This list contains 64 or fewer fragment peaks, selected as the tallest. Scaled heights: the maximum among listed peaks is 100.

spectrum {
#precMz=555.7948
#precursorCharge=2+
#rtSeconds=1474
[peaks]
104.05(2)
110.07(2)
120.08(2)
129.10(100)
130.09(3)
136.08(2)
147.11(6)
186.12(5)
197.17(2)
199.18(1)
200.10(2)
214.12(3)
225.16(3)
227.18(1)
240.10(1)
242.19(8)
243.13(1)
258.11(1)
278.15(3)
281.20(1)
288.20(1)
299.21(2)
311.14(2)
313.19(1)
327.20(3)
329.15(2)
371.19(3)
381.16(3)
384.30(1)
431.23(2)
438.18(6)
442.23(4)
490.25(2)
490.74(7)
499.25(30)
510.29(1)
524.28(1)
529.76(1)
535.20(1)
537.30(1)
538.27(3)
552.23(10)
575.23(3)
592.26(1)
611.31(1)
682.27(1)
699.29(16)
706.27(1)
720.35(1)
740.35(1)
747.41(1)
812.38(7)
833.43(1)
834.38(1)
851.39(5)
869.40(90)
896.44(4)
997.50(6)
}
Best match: LKGLFNGCMK
Probability: 0.99
Modifications: none
Calculated monoisotopic mass: 1109.5726 Da
Intensity explained: 82%
Backbone bonds with an ion: 9 of 9
Protein: Phosphoenolpyruvate carboxykinase [GTP] (pckG, B2URF0)
Residues: 101-110
Observed mass: 1109.575 Da
Fragment annotation:
| m/z | ion |
|---|---|
| 104.05 | Imm-M |
| 120.08 | Imm-F |
| 129.10 | y1-H2O |
| 130.09 | y1-NH3 |
| 147.11 | y1 |
| 186.12 | internal-KG |
| 225.16 | b2-NH3 |
| 242.19 | b2 |
| 278.15 | y2 |
| 281.20 | b3-H2O |
| 299.21 | b3 |
| 381.16 | y3 |
| 438.18 | y4 |
| 490.74 | y9-NH3++ |
| 499.25 | y9++ |
| 535.20 | y5-NH3 |
| 552.23 | y5 |
| 682.27 | y6-NH3 |
| 699.29 | y6 |
| 812.38 | y7 |
| 833.43 | b8 |
| 869.40 | y8 |
| 997.50 | y9 |

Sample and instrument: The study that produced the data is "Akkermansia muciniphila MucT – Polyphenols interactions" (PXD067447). The material is from Akkermansia muciniphila ATCC BAA-835. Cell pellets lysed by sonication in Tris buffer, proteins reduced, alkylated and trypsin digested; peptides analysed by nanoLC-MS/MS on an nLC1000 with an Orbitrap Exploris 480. Conditions of this sample: strain: MucT (ATCC BAA-835); material: cells; medium: basal medium; treatment: vehicle control; time: 12 h. Digestion: trypsin. Tandem mass spectra were obtained on Orbitrap Exploris 480 by means of HCD fragmentation.